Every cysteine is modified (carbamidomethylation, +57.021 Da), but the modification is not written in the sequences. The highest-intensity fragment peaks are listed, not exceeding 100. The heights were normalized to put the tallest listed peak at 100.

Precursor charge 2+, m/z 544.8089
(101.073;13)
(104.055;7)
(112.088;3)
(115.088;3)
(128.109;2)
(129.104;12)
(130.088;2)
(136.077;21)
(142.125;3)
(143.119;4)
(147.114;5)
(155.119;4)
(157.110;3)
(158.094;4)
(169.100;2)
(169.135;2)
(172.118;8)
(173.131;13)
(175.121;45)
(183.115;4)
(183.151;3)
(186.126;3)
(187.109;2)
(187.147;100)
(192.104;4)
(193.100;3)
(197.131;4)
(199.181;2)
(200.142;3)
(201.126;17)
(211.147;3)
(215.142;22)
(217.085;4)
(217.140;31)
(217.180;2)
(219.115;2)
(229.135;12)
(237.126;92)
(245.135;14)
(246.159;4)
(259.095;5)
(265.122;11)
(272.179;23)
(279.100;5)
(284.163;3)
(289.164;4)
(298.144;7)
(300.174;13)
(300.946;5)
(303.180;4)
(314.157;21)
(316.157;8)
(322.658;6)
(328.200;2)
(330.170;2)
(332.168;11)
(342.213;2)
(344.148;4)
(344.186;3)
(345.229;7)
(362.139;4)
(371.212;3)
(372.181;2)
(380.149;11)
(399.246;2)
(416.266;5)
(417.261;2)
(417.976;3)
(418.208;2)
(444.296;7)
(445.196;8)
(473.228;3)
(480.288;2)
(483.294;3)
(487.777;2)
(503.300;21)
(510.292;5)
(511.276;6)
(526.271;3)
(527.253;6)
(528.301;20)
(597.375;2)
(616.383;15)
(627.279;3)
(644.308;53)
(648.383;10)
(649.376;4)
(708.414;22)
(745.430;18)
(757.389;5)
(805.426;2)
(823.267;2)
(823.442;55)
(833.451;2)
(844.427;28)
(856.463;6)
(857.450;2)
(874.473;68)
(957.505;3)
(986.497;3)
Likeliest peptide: TIEELSIQR
Reliability: 99%
Other candidates: none close
Monoisotopic mass: 1087.5873 Da | Cleavages seen: 7 of 8 | Precursor neutral mass: 1087.603 Da | Stretches of unproven order: T1-I2
Annotation: 101.073 imm. Q, 112.088 imm. R-17, 157.110 y1-18, 158.094 y1-17, 175.121 y1, 187.147 a2, 197.131 b2-18, 215.142 b2, 303.180 y2, 330.170 int. ELS, 344.186 b3, 372.181 int. IEE, 416.266 y3, 473.228 b4, 503.300 y4, 616.383 y5, 745.430 y6, 856.463 y7-18, 857.450 y7-17, 874.473 y7
Probable co-eluting peptide: TYDYTVGIR/2 at m/z 544.28, with 265.122 b2, 345.229 y3, 380.149 b3, 444.296 y4, 708.414 y6, 823.442 y7

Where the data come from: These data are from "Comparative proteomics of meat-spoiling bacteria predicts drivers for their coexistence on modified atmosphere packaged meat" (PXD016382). Experimental condition: material: bacterial cells; medium: meat simulation medium; time: exponential growth phase. Protein cleavage by trypsin. Setup: Q Exactive HF-X, HCD.